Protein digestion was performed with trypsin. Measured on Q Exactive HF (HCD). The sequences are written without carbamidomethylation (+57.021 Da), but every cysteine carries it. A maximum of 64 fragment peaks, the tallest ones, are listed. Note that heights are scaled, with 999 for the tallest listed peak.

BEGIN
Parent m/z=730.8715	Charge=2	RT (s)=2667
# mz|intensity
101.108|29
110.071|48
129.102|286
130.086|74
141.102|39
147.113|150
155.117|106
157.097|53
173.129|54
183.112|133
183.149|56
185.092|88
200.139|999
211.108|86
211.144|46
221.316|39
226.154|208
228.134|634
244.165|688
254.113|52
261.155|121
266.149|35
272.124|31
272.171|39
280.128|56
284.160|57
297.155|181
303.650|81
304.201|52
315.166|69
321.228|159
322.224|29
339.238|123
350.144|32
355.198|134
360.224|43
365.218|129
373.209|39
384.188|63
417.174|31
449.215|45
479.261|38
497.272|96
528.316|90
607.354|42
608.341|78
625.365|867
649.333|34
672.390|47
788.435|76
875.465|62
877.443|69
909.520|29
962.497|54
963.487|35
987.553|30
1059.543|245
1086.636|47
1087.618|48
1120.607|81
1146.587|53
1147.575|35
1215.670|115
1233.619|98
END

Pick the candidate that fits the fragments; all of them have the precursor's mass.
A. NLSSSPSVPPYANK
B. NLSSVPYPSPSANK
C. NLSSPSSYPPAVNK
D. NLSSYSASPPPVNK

Option C: NLSSPSSYPPAVNK. For the b and y ions, the match counts are 9 for A, 7 for B, 13 for C and 8 for D.

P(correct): 99%
Assigned peaks:
  101.11 K immonium
  129.10 y(1)-H2O
  130.09 y(1)-NH3
  147.11 y(1)
  157.10 internal SP-CO
  185.09 internal SP
  200.14 a(2)
  211.11 b(2)-NH3
  228.13 b(2)
  254.11 internal SSP-H2O
  261.16 y(2)
  266.15 internal PPA
  272.12 internal SSP
  297.16 b(3)-H2O
  315.17 b(3)
  360.22 y(3)
  365.22 internal PPAV
  384.19 b(4)-H2O
  479.26 internal PPAVN
  528.32 y(5)
  608.34 y(6)-NH3
  625.37 y(6)
  788.44 y(7)
  875.47 y(8)
  962.50 y(9)
  1059.54 y(10)
  1146.59 y(11)
  1233.62 y(12)
Apparently also in the isolation window: KPLPDHVSIVEPK/2 at m/z 729.92, with b(2) 226.15, y(2) 244.17, b(3) 339.24, y(3) 373.21, y(6) 672.39, b(10) 1086.64, y(10) 1120.61, b(11) 1215.67